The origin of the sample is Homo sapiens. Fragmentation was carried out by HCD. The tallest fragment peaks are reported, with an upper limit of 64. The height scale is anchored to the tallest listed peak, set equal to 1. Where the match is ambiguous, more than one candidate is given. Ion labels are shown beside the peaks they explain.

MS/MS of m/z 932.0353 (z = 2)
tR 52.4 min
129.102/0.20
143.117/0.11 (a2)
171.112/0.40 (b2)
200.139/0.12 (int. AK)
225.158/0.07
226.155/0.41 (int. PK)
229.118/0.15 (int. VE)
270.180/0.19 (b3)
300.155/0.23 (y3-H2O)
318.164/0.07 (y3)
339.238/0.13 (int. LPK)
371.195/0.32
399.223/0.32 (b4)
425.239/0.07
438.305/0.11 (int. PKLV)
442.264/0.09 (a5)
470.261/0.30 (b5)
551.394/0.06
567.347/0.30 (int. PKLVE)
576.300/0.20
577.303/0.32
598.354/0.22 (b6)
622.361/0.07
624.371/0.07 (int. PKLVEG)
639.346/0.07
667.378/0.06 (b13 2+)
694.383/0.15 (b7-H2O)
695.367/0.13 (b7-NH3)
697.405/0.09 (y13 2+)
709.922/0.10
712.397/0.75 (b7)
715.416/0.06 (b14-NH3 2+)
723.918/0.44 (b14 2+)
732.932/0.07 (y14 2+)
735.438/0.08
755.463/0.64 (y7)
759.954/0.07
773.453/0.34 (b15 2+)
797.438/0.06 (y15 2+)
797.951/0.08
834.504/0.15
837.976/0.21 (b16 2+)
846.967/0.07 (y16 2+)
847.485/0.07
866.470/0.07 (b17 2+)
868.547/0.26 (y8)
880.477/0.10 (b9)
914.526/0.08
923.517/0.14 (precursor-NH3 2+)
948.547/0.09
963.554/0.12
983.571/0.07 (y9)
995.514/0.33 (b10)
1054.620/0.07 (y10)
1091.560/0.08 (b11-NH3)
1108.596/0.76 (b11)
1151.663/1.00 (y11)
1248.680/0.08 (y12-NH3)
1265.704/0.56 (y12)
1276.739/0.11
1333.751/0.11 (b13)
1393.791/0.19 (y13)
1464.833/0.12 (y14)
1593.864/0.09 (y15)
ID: VAVEAKNPADLPKLVEGL (prob. 99%)
Mods: none
Molecular formula: C84H143N21O26
Intensity explained: 82%
Backbone bonds with an ion: 15 of 17
Species: Homo sapiens
Precursor neutral mass: 1862.056 Da
Order not shown by the fragments: V1-A2, P12-K13